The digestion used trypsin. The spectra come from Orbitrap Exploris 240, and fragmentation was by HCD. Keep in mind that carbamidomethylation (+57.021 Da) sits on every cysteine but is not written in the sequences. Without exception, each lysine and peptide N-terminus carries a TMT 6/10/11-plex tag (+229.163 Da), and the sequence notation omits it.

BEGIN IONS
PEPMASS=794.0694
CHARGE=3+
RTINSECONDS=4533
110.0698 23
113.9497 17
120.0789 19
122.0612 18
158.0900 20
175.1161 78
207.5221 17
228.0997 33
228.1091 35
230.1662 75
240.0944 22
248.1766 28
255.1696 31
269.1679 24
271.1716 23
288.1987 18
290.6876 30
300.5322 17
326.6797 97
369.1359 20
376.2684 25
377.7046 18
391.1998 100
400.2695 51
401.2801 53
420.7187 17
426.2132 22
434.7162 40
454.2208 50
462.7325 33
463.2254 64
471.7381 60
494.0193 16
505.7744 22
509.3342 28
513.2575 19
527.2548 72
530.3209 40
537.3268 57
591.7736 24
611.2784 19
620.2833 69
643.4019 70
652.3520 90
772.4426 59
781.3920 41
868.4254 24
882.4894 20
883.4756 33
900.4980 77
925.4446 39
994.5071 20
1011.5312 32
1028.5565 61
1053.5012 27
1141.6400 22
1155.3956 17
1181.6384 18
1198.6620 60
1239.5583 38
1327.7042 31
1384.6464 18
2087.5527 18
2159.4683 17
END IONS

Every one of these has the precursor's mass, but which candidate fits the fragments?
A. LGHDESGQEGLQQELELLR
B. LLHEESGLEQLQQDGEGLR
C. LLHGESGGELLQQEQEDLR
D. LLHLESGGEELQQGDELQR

A - LGHDESGQEGLQQELELLR. How many b and y ions match? 27 for A, 2 for B, 2 for C and 1 for D.

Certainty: almost certain
Fragment matches: 175.1161 y1 | 288.1987 y2 | 401.2801 y3 | 530.3209 y4 | 643.4019 y5 | 772.4426 y6 | 900.4980 y7 | 1028.5565 y8 | 1141.6400 y9 | 1198.6620 y10 | 1327.7042 y11 | 400.2695 b2 | 537.3268 b3 | 269.1679 b3^2 | 652.3520 b4 | 326.6797 b4^2 | 781.3920 b5 | 391.1998 b5^2 | 868.4254 b6 | 434.7162 b6^2 | 925.4446 b7 | 463.2254 b7^2 | 1053.5012 b8 | 527.2548 b8^2 | 591.7736 b9^2 | 1239.5583 b10 | 620.2833 b10^2 | 158.0900 y1-NH3 | 271.1716 y2-NH3 | 882.4894 y7-H2O | 883.4756 y7-NH3 | 1011.5312 y8-NH3 | 505.7744 y8-H2O^2 | 1181.6384 y10-NH3 | 454.2208 b7-H2O^2 | 611.2784 b10-H2O^2 | 509.3342 a3 | 110.0698 immonium H | 230.1662 whole tag